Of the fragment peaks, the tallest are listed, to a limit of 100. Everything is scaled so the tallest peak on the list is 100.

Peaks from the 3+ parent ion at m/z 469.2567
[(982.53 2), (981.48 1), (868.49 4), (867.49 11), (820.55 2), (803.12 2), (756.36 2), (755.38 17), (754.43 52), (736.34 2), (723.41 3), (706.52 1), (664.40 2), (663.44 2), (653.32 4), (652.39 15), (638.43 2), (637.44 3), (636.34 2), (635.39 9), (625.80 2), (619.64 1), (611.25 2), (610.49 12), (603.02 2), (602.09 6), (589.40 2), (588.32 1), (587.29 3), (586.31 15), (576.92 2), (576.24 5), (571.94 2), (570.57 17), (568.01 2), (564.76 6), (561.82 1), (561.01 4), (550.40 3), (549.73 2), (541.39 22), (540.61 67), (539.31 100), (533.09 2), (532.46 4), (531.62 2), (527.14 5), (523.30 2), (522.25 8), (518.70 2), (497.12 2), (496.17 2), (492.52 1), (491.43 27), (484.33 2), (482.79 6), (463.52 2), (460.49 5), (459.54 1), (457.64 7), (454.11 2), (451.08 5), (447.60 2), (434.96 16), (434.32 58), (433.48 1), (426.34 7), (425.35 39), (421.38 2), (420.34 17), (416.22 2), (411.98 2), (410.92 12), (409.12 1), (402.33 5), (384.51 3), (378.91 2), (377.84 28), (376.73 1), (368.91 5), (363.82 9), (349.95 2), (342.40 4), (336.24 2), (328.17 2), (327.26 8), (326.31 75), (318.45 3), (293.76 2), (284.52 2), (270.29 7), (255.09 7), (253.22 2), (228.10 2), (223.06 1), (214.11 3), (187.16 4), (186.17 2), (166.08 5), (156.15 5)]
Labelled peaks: 156.15: y1+, 255.09: y2+, 326.31: y3+, 425.35: y4+, 539.31: y5+, 652.39: y6+, 723.41: y7+, 820.55: y8+, 410.92: y8++, 561.01: y11++, 610.49: y12++, 187.16: b2+, 586.31: b6+, 754.43: b8+, 377.84: b8++, 867.49: b9+, 434.32: b9++, 491.43: b10++, 540.61: b11++, 522.25: y5-NH3+, 635.39: y6-NH3+, 426.34: y4+ M+1, 523.30: y5-NH3+ M+1, 587.29: b6+ M+1, 636.34: y6-NH3+ M+1, 653.32: y6+ M+1, 755.38: b8+ M+1, 868.49: b9+ M+1
Call: DAVRGSPAINVAVH
ID confidence: 0.99
Modifications: none | Molecular formula: C60H100N20O19 | Calculated monoisotopic mass: 1404.7474 Da | Mass error: +0.6 ppm | Matched intensity: 69% | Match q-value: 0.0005 | Neutral mass: 1404.748 Da | Cleavage: one end was not made by the enzyme | Residues the ladder does not order: D1-A2, R4-S6

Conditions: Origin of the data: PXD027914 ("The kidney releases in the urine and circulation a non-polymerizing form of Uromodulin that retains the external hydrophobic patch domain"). Derived from Homo sapiens. Recorded for this sample: method: Orbitrap Fusion Lumos, chymotrypsin digest, CID. Cleavage enzyme: chymotrypsin. Frag. method: CID. The fragment scans are low resolution (about ±0.5 m/z).